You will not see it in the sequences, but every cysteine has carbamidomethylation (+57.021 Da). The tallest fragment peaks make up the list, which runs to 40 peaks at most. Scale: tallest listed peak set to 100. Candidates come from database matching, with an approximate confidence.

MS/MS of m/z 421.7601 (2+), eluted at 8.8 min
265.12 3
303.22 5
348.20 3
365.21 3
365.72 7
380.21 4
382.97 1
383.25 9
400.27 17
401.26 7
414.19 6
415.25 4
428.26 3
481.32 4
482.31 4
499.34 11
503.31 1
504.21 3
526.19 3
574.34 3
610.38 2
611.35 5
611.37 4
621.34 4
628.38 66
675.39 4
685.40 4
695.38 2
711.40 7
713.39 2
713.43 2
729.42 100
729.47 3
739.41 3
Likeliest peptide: ITEVPKR
Estimated confidence: 0.99
Could also be: none in contention
Calculated mass: 841.5022 Da
Precursor error: +4.1 ppm
Matched intensity: 75%
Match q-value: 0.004
Protein match: Starch-binding associating with outer membrane (SAMN05444388_103394, A0A1M5LA70)
Position in protein: 446-452
Protein's organism: Flavobacterium johnsoniae
Termini: one end was not made by the enzyme
Interpreted peaks: 303.22 (y2), 400.27 (y3), 499.34 (y4), 628.38 (y5), 729.42 (y6), 365.21 (y6^2+), 383.25 (y3-NH3), 481.32 (y4-H2O), 482.31 (y4-NH3), 610.38 (y5-H2O), 611.35 (y5-NH3), 711.40 (y6-H2O)

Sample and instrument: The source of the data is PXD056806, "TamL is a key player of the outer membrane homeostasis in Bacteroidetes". Species of origin: Flavobacterium johnsoniae. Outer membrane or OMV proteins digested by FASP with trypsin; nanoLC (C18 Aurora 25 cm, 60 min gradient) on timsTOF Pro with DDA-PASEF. Recorded for this sample: medium: CYE medium. Proteolytic enzyme: trypsin. Measurements were performed with timsTOF Pro as the instrument.